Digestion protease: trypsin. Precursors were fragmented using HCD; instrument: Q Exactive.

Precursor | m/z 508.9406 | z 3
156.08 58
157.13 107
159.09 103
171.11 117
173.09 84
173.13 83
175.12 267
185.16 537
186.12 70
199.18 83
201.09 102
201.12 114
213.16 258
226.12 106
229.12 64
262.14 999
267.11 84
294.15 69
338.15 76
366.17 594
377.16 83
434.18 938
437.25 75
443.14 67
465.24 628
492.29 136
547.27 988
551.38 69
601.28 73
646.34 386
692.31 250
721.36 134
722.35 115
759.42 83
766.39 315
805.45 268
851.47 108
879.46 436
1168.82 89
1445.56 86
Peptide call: LDHVPFGLVLGDDK - 0.99
Elemental formula: C70H109N17O21 | Precursor error: +1.0 ppm | Share of listed intensity explained: 72% | Bond coverage: 9 of 13 | Order not fixed by the main ion series: L1-D2, P5-G7, D13-K14
What each peak is:
156.08 58 unassigned
157.13 107 unassigned
159.09 103 unassigned
171.11 117 internal GL
173.09 84 unassigned
173.13 83 unassigned
175.12 267 unassigned
185.16 537 internal LV-CO
186.12 70 unassigned
199.18 83 unassigned
201.09 102 unassigned
201.12 114 a2
213.16 258 internal LV
226.12 106 unassigned
229.12 64 b2
262.14 999 y2
267.11 84 unassigned
294.15 69 unassigned
338.15 76 unassigned
366.17 594 b3
377.16 83 y3
434.18 938 y4
437.25 75 a4
443.14 67 unassigned
465.24 628 b4
492.29 136 unassigned
547.27 988 y5
551.38 69 unassigned
601.28 73 unassigned
646.34 386 y6
692.31 250 unassigned
721.36 134 unassigned
722.35 115 unassigned
759.42 83 y7
766.39 315 b7
805.45 268 unassigned
851.47 108 a8
879.46 436 b8
1168.82 89 unassigned
1445.56 86 unassigned